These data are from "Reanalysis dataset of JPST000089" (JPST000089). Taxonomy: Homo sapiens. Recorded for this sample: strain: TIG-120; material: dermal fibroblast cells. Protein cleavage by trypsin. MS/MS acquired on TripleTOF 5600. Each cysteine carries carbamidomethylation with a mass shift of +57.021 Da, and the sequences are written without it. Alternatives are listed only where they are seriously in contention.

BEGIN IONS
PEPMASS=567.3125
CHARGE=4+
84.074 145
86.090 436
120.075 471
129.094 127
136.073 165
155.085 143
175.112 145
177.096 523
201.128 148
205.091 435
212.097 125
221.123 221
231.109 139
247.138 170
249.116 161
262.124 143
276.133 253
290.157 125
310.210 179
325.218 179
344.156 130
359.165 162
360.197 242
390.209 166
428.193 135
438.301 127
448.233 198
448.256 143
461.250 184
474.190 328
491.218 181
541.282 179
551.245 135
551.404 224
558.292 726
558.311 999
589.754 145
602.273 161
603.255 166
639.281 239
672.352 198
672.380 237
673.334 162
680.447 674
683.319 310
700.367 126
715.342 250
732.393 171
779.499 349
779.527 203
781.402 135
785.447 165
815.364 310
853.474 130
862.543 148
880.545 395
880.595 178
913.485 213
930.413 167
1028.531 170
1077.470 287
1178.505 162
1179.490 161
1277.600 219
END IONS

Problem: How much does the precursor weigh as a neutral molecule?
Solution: By the relation M = (m/z − 1.00728) × 4, M is 2265.221 Da.

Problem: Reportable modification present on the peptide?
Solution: The answer is no.

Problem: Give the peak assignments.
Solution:
mz,ion
390.209,y3
461.250,y4
558.292,y5
672.352,y6
913.485,y8
1028.531,y9
325.218,b3
438.301,b4
680.447,b6
779.499,b7
880.545,b8
541.282,y5-NH3
448.233,y8-H2O²⁺
862.543,b8-H2O
732.393,b14-H2O²⁺
310.210,internal PVI

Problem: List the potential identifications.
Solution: KPVILEVTPGGFDQINPATNR 99%

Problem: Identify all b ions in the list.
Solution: b3, b4, b6, b7 and b8.